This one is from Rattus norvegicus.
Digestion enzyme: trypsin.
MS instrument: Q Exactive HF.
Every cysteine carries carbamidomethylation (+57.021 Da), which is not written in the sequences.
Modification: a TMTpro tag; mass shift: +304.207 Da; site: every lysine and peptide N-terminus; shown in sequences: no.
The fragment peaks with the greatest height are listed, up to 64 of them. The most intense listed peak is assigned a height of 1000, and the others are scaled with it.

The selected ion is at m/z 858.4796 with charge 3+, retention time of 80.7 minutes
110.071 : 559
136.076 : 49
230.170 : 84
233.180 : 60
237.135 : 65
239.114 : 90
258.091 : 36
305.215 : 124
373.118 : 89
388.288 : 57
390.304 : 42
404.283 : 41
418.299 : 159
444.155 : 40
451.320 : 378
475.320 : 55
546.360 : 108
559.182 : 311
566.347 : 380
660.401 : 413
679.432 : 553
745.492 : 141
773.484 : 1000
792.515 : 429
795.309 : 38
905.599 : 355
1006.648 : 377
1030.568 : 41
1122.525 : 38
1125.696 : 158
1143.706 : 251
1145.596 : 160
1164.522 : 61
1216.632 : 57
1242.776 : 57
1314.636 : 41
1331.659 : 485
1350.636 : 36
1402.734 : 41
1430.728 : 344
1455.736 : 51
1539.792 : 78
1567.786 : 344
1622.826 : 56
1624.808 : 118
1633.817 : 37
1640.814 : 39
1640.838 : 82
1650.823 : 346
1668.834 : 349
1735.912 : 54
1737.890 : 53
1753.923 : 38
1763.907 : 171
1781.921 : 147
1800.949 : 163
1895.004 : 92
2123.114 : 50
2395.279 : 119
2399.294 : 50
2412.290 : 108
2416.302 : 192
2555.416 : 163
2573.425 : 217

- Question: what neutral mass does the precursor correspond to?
  The expression (m/z − 1.00728) × 3 evaluates to 2572.417 Da.

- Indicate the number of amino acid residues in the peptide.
  Length: 18 residues.

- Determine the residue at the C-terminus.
  K = lysine.

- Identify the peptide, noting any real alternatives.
  LGANLPCDADVHTLILDK (near certain, 99%)

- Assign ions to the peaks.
  110.071 (imm(H)) | 237.135 (internal VH) | 239.114 (internal HT) | 258.091 (internal PC) | 305.215 (cleaved tag) | 373.118 (internal PCD) | 390.304 (a1) | 418.299 (b1) | 444.155 (internal PCDA) | 451.320 (y1) | 475.320 (b2) | 546.360 (b3) | 559.182 (internal PCDAD) | 566.347 (y2) | 660.401 (b4) | 679.432 (y3) | 745.492 (a5) | 773.484 (b5) | 792.515 (y4) | 905.599 (y5) | 1006.648 (y6) | 1030.568 (b7) | 1125.696 (y7-H2O) | 1143.706 (y7) | 1145.596 (b8) | 1216.632 (b9) | 1242.776 (y8) | 1314.636 (b10-NH3) | 1331.659 (b10) | 1402.734 (a11) | 1430.728 (b11) | 1539.792 (a12) | 1567.786 (b12) | 1640.838 (a13) | 1650.823 (b13-H2O) | 1668.834 (b13) | 1753.923 (a14) | 1763.907 (b14-H2O) | 1781.921 (b14) | 1800.949 (y13) | 1895.004 (b15) | 2123.114 (b17) | 2573.425 (prec)

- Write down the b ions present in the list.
  b1, b2, b3, b4, b5, b7, b8, b9, b10, b11, b12, b13, b14, b15 and b17.

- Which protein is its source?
  Centrosomal protein of 97 kDa (Cep97, D4AC95), residues 28 to 45 (not unique: other genes encoding it, 1).

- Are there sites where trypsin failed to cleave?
  No missed sites.

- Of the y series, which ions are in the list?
  y1, y2, y3, y4, y5, y6, y7, y8 and y13.